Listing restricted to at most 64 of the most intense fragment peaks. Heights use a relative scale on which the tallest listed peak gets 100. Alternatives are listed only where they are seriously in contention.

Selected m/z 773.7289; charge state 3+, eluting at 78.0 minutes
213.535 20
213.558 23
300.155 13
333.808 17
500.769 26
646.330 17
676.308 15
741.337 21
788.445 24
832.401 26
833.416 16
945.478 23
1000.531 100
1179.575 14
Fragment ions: 788.445 (y6); 1000.531 (y8); 500.769 (y8++); 646.330 (b5); 832.401 (b7); 945.478 (b8); 300.155 (int EK[Acetyl]); 741.337 (int PDTEK[Acetyl]Q)
Candidates:
- LFTFHADIC[Carbamidomethyl]TLPDTEK[Acetyl]QIK (probable, 85%)
- something unlisted (outside chance, 15%)
Formula: C105H163N25O32S; Theoretical neutral mass: 2318.1617 Da; Precursor error: +1.4 ppm; Explained intensity: 70%; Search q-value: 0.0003; Protein: Albumin (ALB, P02769); Neutral mass: 2318.165 Da; Order not shown by the fragments: L1-H5, A6-D7, C9-L11, P12-D13, T14-K19

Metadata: Organism: Homo sapiens. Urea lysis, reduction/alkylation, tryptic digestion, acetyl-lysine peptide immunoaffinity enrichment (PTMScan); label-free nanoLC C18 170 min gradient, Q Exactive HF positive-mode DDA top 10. Sample details: strain: SGBS; material: differentiating adipocytes (cells); treatment: adipogenic differentiation; extract: acetyl-lysine immunoaffinity enriched peptides. Cleaved with trypsin. Acquisition was done on Q Exactive HF.